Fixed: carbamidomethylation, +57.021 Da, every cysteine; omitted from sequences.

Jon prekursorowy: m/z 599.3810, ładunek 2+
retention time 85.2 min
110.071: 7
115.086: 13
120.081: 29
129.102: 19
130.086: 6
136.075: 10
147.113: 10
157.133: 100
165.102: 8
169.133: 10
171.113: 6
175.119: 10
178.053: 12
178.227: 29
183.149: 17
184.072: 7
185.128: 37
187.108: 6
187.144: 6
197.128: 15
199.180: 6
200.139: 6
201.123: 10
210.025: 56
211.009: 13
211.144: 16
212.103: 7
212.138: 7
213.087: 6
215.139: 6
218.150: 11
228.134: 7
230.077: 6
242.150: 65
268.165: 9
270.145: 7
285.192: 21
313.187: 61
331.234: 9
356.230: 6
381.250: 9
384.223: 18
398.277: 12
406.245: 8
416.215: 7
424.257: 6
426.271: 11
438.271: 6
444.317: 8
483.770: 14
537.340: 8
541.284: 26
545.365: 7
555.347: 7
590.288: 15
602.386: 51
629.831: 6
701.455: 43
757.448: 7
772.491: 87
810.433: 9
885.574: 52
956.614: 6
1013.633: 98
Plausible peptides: {"AIGALAVGTLLAK": "99%"}
PTMs: none; Molecular formula: C55H100N14O15; Monoisotopic mass: 1196.7493 Da; Share of listed intensity explained: 64%; Bond coverage: 11 of 12; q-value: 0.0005
Fragment matches: 147.113 is y1+, 218.150 is y2+, 331.234 is y3+, 444.317 is y4+, 545.365 is y5+, 602.386 is y6+, 701.455 is y7+, 772.491 is y8+, 885.574 is y9+, 956.614 is y10+, 1013.633 is y11+, 185.128 is b2+, 242.150 is b3+, 313.187 is b4+, 426.271 is b5+, 129.102 is y1-H2O+, 130.086 is y1-NH3+, 200.139 is y2-H2O+, 201.123 is y2-NH3+, 555.347 is y12-NH3++, 157.133 is a2+, 285.192 is a4+, 398.277 is a5+, 171.113 is internal IG, 187.144 is internal TL-CO, 197.128 is internal TL-H2O, 215.139 is internal TL, 228.134 is internal AVG

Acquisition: Organism of origin: Magallana hongkongensis. Conditions of this sample: material: larval shell; time: larva. Digested with trypsin. These are HCD spectra acquired on Orbitrap Fusion Lumos.